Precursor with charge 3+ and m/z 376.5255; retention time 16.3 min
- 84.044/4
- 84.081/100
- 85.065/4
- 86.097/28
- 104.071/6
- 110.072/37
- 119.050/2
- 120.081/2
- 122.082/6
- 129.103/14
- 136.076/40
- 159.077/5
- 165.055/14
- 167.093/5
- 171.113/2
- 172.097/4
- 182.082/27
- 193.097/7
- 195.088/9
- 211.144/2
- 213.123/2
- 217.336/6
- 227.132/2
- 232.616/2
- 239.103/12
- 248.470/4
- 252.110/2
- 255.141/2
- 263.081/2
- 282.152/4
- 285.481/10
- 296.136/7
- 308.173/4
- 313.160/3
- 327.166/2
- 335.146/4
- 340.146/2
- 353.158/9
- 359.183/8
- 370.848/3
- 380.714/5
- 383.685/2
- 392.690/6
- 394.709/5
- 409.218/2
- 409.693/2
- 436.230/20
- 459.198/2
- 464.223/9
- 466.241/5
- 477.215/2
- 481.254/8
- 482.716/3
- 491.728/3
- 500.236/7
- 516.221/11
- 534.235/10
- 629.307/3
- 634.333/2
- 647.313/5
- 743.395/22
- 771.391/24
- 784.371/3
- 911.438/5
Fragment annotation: 182.082 (y1); 239.103 (y2); 340.146 (y3); 477.215 (y4); 534.235 (y5); 647.313 (y6); 784.371 (y7); 392.690 (y7++); 500.236 (y9++); 481.254 (b4); 394.709 (b7++); 459.198 (y4-H2O); 516.221 (y5-H2O); 629.307 (y6-H2O); 383.685 (y7-H2O++); 491.728 (y9-NH3++); 213.123 (b2-NH3); 327.166 (b3-NH3); 464.223 (b4-NH3); 232.616 (b4-NH3++); 634.333 (b6-NH3); 771.391 (b7-NH3); 436.230 (b8-H2O++); 370.848 (p-NH3+++); 159.077 (int TG); 167.093 (int GH-CO); 171.113 (int IG); 195.088 (int GH); 252.110 (int NH); 296.136 (int GHT); 308.173 (int HIG); 335.146 (int TNH-H2O); 353.158 (int TNH); 409.218 (int IGHT); 466.241 (int TNHI); 84.081 (immonium K-NH3); 86.097 (immonium L/I); 110.072 (immonium H); 136.076 (immonium Y)
Best hit: KTNHIGHTGY - 0.99
Calculated mass: 1126.5520 Da; Mass error: +2.4 ppm; Matched intensity: 75%; Bond coverage: 8 of 9; Protein: Small ribosomal subunit protein RACK1 (RACK1, P63244); Protein's organism: Homo sapiens; Order taken from the database: T2-N3

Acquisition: The origin of the sample is Homo sapiens. Sample details: extract: MHC class I immunoprecipitated peptides. No protease digestion was performed before the peptides were measured. Instrument of acquisition: orbitrap.